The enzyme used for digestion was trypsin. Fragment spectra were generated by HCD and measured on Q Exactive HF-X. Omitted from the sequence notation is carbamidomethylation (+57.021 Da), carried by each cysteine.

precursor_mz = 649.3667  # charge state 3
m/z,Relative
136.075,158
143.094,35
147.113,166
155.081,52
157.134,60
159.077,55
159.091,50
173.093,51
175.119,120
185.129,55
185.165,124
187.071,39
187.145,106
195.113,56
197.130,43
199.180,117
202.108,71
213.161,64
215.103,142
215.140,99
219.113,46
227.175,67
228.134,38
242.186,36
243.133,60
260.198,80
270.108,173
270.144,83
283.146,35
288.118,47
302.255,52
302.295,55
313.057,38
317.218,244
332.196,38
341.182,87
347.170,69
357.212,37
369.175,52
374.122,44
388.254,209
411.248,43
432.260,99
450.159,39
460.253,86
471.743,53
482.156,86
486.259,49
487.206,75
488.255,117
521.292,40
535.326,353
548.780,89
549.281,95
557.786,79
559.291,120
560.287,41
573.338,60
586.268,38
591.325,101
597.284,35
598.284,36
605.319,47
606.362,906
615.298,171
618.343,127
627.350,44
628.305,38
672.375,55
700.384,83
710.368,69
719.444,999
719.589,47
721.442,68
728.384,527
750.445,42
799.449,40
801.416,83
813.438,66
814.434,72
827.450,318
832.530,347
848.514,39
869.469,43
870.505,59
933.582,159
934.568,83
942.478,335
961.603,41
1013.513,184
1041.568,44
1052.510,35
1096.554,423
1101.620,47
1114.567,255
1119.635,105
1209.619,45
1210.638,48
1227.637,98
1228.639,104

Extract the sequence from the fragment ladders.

Precursor m/z 649.3667 at 3+ works out to 1945.078 Da neutral mass.

The y ladder begins at 19.018 (water plus a proton) and is read from the C-terminus:
y1 147.113: +128.095 = K
y2 260.198: +113.085 = L/I
y3 317.218: +57.020 = G
y4 388.254: +71.036 = A
y5 535.326: +147.072 = F
y6 606.362: +71.036 = A
y7 719.444: +113.082 = L/I
y8 832.530: +113.086 = L/I
y9 933.582: +101.052 = T
y11 1119.635: +186.053 = tentatively A + D, or E + G, order unknown
From the last y ion to the intact peptide (MH+): 826.45 = a gap (residues unknown)

b series, reading in from the N-terminus, initial value a proton (1.007):
b2 242.186: +241.179 = tentatively K + L/I, order unknown
b3 357.212: +115.026 = D
b4 486.259: +129.047 = E
b5 615.298: +129.039 = E
b6 728.384: +113.086 = L/I
b7 827.450: +99.066 = V
b8 942.478: +115.028 = D
b9 1013.513: +71.035 = A
b10 1114.567: +101.054 = T
b11 1227.637: +113.070 = L/I

The steps fix <gap 241.179>DEELVDATLLAFAGLK, where a mass stands for residues that they leave open. L is written for L/I.

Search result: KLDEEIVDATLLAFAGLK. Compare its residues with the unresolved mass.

The gap of 241.179 is KL, calculated 241.179.
Calculated mass 1945.077 Da; observed 1945.078 Da.

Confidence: firm, 99%
Labelled peaks:
y1	147.11
AT-H2O internal	155.08
LA-CO internal	157.13
DA-CO internal	159.08
AT internal	173.09
LA internal	185.13
IV-CO internal	185.17
DA internal	187.07
TL-CO internal	187.15
TL-H2O internal	197.13
LL-CO internal	199.18
IV internal	213.16
VD internal	215.10
TL internal	215.14
AF internal	219.11
LL internal	227.18
b2	242.19
EI internal	243.13
y2	260.20
DAT-H2O internal	270.11
DAT internal	288.12
y3	317.22
LAF internal	332.20
AFAG internal	347.17
b3	357.21
DEE internal	374.12
y4	388.25
b8 2+	471.74
b4	486.26
LDEE internal	487.21
y5	535.33
b10-H2O 2+	548.78
b10-H2O 2+ M+1	549.28
b10 2+	557.79
b5-H2O	597.28
b11-H2O 2+	605.32
y6	606.36
b5	615.30
a6	700.38
b6-H2O	710.37
y7	719.44
b6	728.38
b7	827.45
y8	832.53
y9	933.58
b8	942.48
b9	1013.51
b10-H2O	1096.55
y11-H2O	1101.62
b10	1114.57
y11	1119.64
b11	1227.64
b11 M+1	1228.64